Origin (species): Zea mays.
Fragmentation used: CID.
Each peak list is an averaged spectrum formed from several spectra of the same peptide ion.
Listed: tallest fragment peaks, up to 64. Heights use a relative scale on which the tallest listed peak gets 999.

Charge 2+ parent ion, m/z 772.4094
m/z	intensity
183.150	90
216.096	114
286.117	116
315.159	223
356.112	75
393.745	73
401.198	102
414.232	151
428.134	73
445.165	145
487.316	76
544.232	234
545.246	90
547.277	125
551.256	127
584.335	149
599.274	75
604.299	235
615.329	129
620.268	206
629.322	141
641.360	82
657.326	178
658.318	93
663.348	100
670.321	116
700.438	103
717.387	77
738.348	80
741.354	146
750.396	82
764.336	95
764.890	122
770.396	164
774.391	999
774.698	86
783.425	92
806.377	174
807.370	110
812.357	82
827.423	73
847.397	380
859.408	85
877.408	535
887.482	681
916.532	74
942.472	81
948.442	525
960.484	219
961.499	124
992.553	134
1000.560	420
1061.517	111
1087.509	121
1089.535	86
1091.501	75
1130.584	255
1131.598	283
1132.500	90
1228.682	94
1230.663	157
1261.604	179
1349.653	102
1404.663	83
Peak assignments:
| m/z | ion |
|---|---|
| 547.277 | y5 |
| 604.299 | y6 |
| 717.387 | y7 |
| 774.391 | y8 |
| 887.482 | y9 |
| 1000.560 | y10 |
| 1228.682 | y12 |
| 445.165 | b3 |
| 544.232 | b4 |
| 657.326 | b5 |
| 770.396 | b6 |
| 827.423 | b7 |
| 629.322 | a5 |
| 658.318 | b5 isotope |
Best candidate: WEEVLLGLGVEGSR, probability 99%
Modifications: none
Stretches of unproven order: W1-E2, V10-R14